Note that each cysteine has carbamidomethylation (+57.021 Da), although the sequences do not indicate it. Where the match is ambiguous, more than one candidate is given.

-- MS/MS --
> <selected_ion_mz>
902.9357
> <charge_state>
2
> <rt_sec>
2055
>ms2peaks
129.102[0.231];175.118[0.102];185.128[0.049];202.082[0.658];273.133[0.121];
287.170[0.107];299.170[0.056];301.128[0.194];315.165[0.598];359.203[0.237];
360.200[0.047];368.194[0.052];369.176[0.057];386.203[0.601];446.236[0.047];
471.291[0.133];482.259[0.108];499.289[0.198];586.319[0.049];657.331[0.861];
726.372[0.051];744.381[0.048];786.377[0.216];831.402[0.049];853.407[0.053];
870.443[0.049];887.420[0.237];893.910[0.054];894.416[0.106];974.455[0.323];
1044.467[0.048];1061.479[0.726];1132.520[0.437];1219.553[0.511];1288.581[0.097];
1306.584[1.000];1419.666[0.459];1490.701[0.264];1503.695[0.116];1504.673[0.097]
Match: SNIALSSASSTEPNSPSR
Certainty: confident
Modified residues: none; Formula: C72H121N23O31; Precursor mass error: -1.7 ppm; Explained intensity: 89%; Precursor neutral mass: 1803.857 Da
Ion assignments:
y1+ +R: 175.118
y3+ +PS: 359.203
y4+ +S: 446.236
y6+ +PN: 657.331
y7+ +E: 786.377
y8+ +T: 887.420
y9+ +S: 974.455
y10+ +S: 1061.479
y11+ +A: 1132.520
y12+ +S: 1219.553
y13+ +S: 1306.584
y14+ +L: 1419.666
y15+ +A: 1490.701
b2+ +SN: 202.082
b3+ +I: 315.165
b4+ +A: 386.203
b5+ +L: 499.289
b6+ +S: 586.319
b8+ +SA: 744.381
y10-NH3+: 1044.467
y13-H2O+: 1288.581
b4-H2O+: 368.194
b4-NH3+: 369.176
b5-NH3+: 482.259
b8-H2O+: 726.372
a3+: 287.170
a5+: 471.291
precursor-NH3++: 894.416
internal IA: 185.128
internal NIA: 299.170

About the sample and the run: Sample organism: Nasonia vitripennis. Protease for the digest: trypsin. Measured on Q Exactive HF.